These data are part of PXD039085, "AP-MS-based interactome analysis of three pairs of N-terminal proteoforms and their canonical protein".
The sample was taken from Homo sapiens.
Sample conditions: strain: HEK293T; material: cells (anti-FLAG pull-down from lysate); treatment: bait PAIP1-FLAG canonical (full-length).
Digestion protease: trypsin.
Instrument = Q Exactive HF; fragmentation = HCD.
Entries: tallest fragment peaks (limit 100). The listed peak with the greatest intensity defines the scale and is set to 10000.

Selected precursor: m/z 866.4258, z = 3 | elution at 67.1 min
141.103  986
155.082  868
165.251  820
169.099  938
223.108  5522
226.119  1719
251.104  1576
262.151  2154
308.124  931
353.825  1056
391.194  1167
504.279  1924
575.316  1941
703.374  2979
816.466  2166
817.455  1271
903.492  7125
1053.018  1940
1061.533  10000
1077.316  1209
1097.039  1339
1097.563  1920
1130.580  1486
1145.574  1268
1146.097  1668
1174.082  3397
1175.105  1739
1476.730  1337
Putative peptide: SYGPAPGAGHVQEESNLSLQALESR - 90%
PTMs: none; Molecular formula: C110H173N33O40; Theoretical neutral mass: 2596.2518 Da; Share of listed intensity explained: 80%; Bond coverage: 11 of 24; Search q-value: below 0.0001; Taxon: Homo sapiens
Peak labels: 141.103 [PA-28 internal] | 155.082 [GP internal] | 169.099 [PA internal] | 223.108 [a2] | 226.119 [GPA internal] | 251.104 [b2] | 262.151 [y2] | 308.124 [b3] | 391.194 [y3] | 504.279 [y4] | 575.316 [y5] | 703.374 [y6] | 816.466 [y7] | 903.492 [y8] | 1053.018 [y20-17(2+)] | 1061.533 [y20(2+)] | 1097.039 [y21(2+)] | 1145.574 [y22(2+)] | 1174.082 [y23(2+)]